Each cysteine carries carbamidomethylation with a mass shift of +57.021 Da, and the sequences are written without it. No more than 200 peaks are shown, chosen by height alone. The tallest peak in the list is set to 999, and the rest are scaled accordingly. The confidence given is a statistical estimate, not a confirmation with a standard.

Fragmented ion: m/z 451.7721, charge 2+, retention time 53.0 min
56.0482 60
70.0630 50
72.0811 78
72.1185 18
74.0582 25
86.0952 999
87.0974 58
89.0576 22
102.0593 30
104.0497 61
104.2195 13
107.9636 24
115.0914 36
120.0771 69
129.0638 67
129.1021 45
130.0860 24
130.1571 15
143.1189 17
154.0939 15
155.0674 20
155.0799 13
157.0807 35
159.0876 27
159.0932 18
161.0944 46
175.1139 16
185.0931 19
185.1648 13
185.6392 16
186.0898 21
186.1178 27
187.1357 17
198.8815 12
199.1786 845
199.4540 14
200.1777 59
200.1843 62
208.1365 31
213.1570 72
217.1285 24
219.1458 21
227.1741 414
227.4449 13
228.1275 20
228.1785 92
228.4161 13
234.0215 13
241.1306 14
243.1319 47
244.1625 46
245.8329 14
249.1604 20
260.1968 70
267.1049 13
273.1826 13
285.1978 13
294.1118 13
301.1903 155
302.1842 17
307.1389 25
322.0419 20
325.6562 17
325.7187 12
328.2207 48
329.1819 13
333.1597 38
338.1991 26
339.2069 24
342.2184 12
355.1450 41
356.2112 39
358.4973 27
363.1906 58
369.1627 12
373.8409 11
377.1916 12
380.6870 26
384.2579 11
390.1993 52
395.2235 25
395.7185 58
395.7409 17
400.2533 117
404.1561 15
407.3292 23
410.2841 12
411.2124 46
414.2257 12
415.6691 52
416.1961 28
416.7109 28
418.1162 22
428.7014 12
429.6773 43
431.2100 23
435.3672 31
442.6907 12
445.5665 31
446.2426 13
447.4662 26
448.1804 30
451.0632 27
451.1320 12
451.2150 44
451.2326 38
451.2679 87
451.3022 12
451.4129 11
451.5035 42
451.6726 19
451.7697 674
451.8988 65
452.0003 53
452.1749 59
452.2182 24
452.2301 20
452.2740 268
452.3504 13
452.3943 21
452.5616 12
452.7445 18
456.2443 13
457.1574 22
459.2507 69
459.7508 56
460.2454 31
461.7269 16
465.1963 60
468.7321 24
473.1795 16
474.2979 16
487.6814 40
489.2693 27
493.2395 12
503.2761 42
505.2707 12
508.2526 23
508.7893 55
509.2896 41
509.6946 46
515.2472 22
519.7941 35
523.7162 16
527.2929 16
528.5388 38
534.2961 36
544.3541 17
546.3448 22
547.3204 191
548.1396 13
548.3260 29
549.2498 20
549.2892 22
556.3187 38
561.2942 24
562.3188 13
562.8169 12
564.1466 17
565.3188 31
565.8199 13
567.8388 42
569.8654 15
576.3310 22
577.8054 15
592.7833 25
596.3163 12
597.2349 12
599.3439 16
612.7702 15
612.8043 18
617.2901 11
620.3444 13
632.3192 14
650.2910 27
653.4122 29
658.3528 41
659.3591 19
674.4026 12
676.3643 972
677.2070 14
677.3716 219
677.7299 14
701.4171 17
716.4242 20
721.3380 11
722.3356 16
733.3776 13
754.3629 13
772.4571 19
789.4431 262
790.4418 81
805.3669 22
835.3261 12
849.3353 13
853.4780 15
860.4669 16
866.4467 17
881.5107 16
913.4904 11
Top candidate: LLEFVGPK [near certain, 99%]
Mods: none | Precursor error: +2.6 ppm | From protein: Apoptosis-inducing factor-A-like protein (L484_012596, W9QTD4) | Precursor neutral mass: 901.530 Da
Fragment annotation:
y2 244.1625
y3 301.1903
y4 400.2533
y5 547.3204
y6 676.3643
y7 789.4431
y7++ 395.2235
b2 227.1741
b3 356.2112
b4 503.2761
y1-H2O 129.1021
y1-NH3 130.0860
y6-H2O 658.3528
b3-H2O 338.1991
a2 199.1786
a3 328.2207
prec++ 451.7697
internal GP 155.0799
internal LE 243.1319
internal LEF 390.1993
internal LEFV 489.2693
Imm-P 70.0630
Imm-V 72.0811
Imm-L/I 86.0952
Imm-F 120.0771
Imm-L/I M+1 87.0974
a2 M+1 200.1843
b2 M+1 228.1785
y5 M+1 548.3260
y6-H2O M+1 659.3591
y6 M+1 677.3716
y7 M+1 790.4418

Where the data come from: The analysed material came from Morus alba. Conditions of this sample: material: suspension culture cells; extract: total protein, phenol extraction, tryptic digest; treatment: control (unelicited); time: 24 h. Protein cleavage by trypsin. Run on 6550 iFunnel Q-TOF LC/MS, fragmented with CID.